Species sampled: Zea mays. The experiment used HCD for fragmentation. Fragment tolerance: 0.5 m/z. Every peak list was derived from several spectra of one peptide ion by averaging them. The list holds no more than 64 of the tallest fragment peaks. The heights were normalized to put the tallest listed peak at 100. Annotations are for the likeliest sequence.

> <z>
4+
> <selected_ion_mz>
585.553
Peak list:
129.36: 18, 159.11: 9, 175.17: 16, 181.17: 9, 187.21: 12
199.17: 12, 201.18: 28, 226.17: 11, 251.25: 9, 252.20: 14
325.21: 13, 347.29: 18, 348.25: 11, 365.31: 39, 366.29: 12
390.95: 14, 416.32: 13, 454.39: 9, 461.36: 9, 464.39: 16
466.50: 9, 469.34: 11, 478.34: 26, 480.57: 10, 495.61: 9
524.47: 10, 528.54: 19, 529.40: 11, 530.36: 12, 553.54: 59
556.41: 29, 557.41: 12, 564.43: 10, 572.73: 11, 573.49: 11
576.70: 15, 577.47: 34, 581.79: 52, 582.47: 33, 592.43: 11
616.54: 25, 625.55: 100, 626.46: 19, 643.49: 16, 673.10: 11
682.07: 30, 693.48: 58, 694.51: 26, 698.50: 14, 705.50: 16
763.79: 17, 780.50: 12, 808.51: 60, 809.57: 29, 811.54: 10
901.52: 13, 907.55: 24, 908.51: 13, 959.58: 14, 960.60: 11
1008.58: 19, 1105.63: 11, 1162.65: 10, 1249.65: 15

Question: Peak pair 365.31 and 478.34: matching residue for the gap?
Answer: With a residue mass of 113.08, leucine or isoleucine (L/I) matches the gap of 113.03.

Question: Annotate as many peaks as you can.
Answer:
y1	175.17
y3	469.34
y4	556.41
y5	693.48
y6	808.51
y7	907.55
y7++	454.39
y8	1008.58
y9	1105.63
y9++	553.54
y10	1162.65
y11	1249.65
y11++	625.55
y12++	682.07
b3	365.31
b4	478.34
b5	577.47
b6	705.50
y11-H2O++	616.54
b4-NH3	461.36
b9-H2O	959.58
b3-H2O or y5++	347.29
b3 iso1	366.29
y4 iso1	557.41
y5 iso1	694.51
y6 iso1	809.57
y7 iso1	908.51

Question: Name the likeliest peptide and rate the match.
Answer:
1. INHLVQNGTLSGPTVDHSFFR, almost certain

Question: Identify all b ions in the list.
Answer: b3, b4, b5 and b6.

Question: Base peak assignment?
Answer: The ion at m/z 625.55 is y11++, corresponding to the last 11 residues (SGPTVDHSFFR), charge 2+.

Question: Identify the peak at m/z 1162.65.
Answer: The annotation at m/z 1162.65 is y10, which stands for the last 10 residues (GPTVDHSFFR), charge 1+.